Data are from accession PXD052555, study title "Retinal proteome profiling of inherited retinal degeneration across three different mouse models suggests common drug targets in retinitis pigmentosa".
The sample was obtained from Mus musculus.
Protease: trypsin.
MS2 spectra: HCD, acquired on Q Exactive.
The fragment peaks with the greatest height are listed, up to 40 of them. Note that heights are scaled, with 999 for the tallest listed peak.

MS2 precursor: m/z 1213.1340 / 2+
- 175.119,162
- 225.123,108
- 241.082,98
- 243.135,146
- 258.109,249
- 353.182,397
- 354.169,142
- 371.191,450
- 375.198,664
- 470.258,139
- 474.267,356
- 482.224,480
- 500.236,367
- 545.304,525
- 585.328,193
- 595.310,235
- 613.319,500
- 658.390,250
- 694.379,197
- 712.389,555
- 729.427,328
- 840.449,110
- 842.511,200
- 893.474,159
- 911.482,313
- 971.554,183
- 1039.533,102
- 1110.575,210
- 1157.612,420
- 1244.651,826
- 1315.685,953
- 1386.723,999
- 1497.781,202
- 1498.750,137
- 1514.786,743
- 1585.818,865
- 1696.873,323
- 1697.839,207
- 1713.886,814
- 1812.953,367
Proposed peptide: ELQELVQAQAASGEELALAVAER - secure, 99%
Calculated mass: 2424.2496 Da; Mass error: +1.6 ppm; Matched intensity: 93%; Bond coverage: 19 of 22; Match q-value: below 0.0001; Protein match: Retinaldehyde-binding protein 1 (Rlbp1, Q9Z275); Location: 65-87; Precursor neutral mass: 2424.253 Da; Residues whose order the peaks leave open: E1-L2, G13-E14, A21-E22
Peak annotations: {"175.119": "y1", "375.198": "y3", "474.267": "y4", "545.304": "y5", "658.390": "y6", "729.427": "y7", "842.511": "y8", "971.554": "y9", "1157.612": "y11", "1244.651": "y12", "1315.685": "y13", "1386.723": "y14", "1514.786": "y15", "1585.818": "y16", "1713.886": "y17", "1812.953": "y18", "243.135": "b2", "371.191": "b3", "500.236": "b4", "613.319": "b5", "712.389": "b6", "840.449": "b7", "911.482": "b8", "1039.533": "b9", "1110.575": "b10", "225.123": "b2-H2O", "353.182": "b3-H2O", "354.169": "b3-NH3", "482.224": "b4-H2O", "595.310": "b5-H2O", "694.379": "b6-H2O", "893.474": "b8-H2O", "585.328": "a5", "258.109": "internal-QE", "470.258": "internal-QELV"}